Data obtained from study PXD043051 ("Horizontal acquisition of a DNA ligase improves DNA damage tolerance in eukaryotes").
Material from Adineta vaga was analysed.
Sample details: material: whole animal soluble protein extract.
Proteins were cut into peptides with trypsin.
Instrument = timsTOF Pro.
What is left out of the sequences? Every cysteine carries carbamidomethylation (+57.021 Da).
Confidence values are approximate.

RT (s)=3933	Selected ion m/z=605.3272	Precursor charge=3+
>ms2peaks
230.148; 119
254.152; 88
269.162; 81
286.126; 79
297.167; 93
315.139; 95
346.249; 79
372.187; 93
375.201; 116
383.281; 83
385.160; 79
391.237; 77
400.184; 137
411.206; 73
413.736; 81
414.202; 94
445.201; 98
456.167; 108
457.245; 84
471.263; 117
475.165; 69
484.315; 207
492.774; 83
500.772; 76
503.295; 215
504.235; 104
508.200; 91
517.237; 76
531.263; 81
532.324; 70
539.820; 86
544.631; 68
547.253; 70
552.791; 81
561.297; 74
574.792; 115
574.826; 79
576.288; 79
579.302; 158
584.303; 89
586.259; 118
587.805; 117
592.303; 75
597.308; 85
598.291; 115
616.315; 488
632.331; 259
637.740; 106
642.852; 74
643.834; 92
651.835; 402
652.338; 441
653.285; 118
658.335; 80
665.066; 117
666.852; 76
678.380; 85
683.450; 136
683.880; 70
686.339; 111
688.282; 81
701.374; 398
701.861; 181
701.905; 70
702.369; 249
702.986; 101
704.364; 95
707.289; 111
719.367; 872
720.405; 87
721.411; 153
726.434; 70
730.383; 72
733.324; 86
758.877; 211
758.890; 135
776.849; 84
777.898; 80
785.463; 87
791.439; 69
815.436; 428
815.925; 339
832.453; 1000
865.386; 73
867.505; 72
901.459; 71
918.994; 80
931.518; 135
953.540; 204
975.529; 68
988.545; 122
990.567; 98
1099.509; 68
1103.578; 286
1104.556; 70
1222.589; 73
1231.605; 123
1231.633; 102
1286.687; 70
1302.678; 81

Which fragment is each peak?
503.295 (y4) | 719.367 (y6 +TD) | 832.453 (y7 +I) | 931.518 (y8 +V) | 988.545 (y9 +G) | 1103.578 (y10 +D) | 587.805 (y11++ +A) | 1231.633 (y12 +G) | 616.315 (y12++) | 1302.678 (y13 +A) | 651.835 (y13++) | 701.374 (y14++ +V) | 815.436 (y7-NH3) | 579.302 (y11-NH3++) | 652.338 (y13++ 13C)

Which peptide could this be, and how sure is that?
  AVLEVAGADGVITDAERK	0.99

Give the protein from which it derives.
Co-chaperone DjlA N-terminal domain-containing protein (IZO911_LOCUS16464, A0A814F6K2, Adineta steineri), residues 37 to 54.

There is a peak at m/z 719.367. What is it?
The signal at m/z 719.367 is annotated y6: the last 6 residues (TDAERK), charge 1+.